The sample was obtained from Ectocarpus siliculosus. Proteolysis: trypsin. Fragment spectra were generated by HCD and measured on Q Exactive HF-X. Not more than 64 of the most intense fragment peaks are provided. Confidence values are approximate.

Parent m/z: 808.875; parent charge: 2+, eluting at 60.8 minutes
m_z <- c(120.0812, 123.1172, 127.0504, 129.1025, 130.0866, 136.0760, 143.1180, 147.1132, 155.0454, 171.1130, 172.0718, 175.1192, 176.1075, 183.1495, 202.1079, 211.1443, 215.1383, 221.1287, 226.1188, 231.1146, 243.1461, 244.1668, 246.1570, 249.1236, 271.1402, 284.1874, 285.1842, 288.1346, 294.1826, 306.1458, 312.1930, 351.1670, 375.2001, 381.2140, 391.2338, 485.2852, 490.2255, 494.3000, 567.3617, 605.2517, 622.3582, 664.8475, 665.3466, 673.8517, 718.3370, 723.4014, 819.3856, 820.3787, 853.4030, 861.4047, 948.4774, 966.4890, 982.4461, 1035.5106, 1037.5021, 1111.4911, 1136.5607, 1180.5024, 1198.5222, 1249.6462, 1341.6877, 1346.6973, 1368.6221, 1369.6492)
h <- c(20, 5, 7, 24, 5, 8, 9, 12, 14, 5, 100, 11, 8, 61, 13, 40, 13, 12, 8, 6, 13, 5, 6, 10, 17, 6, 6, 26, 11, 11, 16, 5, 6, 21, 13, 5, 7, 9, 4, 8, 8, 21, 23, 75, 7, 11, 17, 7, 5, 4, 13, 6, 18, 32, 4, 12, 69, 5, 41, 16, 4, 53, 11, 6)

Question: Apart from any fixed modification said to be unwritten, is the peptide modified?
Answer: No, nothing to report.

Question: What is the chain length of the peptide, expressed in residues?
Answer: A total of 14 residues.

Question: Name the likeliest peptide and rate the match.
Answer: FTGISEYTIDDEAR
Probability: 99%

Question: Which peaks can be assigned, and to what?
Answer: 175.12 y1 | 246.16 y2 | 375.20 y3 | 490.23 y4 | 605.25 y5 | 718.34 y6 | 819.39 y7 | 982.45 y8 | 1111.49 y9 | 1198.52 y10 | 1368.62 y12 | 249.12 b2 | 306.15 b3 | 1180.50 y10-H2O | 231.11 b2-H2O | 288.13 b3-H2O | 221.13 a2 | 120.08 immonium F | 136.08 immonium Y

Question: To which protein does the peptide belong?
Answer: SOUL heme-binding protein-like (Esi_0098_0068, D7G9H5), residues 109 to 122.

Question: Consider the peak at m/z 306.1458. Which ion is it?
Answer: The ion b3 gives the peak at m/z 306.1458; it corresponds to the first 3 residues (FTG), charge 1+.

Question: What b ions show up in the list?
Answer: b2 and b3.